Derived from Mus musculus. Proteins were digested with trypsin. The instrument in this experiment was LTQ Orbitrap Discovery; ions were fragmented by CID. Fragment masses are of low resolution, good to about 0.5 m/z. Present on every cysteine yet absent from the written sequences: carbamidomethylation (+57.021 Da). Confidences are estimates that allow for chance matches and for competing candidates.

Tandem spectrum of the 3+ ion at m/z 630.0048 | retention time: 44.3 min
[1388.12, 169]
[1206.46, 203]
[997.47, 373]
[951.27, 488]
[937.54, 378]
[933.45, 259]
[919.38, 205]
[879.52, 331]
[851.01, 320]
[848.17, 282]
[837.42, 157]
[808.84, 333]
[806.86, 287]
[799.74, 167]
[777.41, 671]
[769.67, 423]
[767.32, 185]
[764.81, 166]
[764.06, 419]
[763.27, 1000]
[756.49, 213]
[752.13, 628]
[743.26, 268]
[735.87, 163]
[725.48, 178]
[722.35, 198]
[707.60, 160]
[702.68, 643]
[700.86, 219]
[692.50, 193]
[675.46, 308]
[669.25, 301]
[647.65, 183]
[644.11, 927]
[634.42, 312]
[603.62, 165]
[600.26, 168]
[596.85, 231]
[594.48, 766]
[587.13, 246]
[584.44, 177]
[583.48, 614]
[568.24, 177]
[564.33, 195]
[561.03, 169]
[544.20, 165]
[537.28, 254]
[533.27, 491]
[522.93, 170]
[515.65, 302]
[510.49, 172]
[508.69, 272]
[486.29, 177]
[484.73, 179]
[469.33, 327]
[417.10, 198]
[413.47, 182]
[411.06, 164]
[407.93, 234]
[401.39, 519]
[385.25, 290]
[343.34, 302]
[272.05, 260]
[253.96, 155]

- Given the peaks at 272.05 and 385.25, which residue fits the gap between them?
  The observed gap, 113.20, agrees with the residue mass of leucine or isoleucine (L/I), 113.08.

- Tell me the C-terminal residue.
  Arginine, R.

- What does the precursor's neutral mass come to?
  The calculation (m/z − 1.00728) × 3 returns 1886.993 Da.

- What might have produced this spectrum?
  {"TSSM(+15.99)TEGLQPASVVVLPR": "confident"}

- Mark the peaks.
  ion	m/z
y2	272.05
y3	385.25
y9^2	469.33
b10-H2O^2	515.65
y10^2	533.27
y5	583.48
y5 isotope	584.44
b12^2	603.62
b14^2	702.68
b15^2	752.13
y7	769.67
y15^2	806.86
b16^2	808.84
b9-H2O	933.45
y9	937.54
b9	951.27
b12	1206.46

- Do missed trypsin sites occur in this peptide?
  Count: 0.

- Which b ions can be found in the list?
  b9, b12, b14, b15 and b16.

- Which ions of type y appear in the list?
  y2, y3, y5, y7, y9, y10 and y15.